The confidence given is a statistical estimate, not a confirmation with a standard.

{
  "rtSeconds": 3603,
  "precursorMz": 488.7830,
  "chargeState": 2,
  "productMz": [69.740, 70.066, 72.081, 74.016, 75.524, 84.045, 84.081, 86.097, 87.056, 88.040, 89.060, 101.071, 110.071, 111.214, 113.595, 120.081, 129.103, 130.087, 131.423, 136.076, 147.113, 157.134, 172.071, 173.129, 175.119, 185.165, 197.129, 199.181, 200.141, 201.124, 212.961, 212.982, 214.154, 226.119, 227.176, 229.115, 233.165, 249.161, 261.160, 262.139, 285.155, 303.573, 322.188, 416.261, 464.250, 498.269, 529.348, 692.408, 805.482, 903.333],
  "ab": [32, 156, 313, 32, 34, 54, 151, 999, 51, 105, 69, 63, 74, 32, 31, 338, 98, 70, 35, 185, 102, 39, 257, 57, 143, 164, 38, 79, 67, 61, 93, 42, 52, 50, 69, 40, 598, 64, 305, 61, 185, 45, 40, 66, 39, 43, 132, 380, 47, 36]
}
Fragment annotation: y1 +R (175.119), y3 +QL (416.261), y4 +L (529.348), y5 +Y (692.408), b2 +NG (172.071), b3 +I (285.155), a1 (87.056), Imm-Q-NH3 (84.045), Imm-L/I (86.097), Imm-Q (101.071), Imm-Y (136.076)
Suggested sequence: NGIYLQLR, confident
PTMs: none
Chemical formula: C44H73N13O12
Calculated monoisotopic mass: 975.5502 Da
Precursor error: +1.3 ppm
Matched intensity: 40%
Cleavages seen: 5 of 7
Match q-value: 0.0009
Protein: Cytochrome P450 family 4 subfamily A member 59 (CYP4A11, A0ABI0NZF4)
Location: 500-507
Taxon: Bos taurus
Observed mass: 975.551 Da
Order taken from the database: N1-G2, Q6-L7

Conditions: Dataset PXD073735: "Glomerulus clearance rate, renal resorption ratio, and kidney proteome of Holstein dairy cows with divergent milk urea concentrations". The sample derives from Bos taurus. Conditions of this sample: strain: German Holstein; material: kidney cortex and medulla; medium: total mixed ration, 15% crude protein. Enzymatic digestion was performed using trypsin. The spectra were recorded on Q Exactive HF.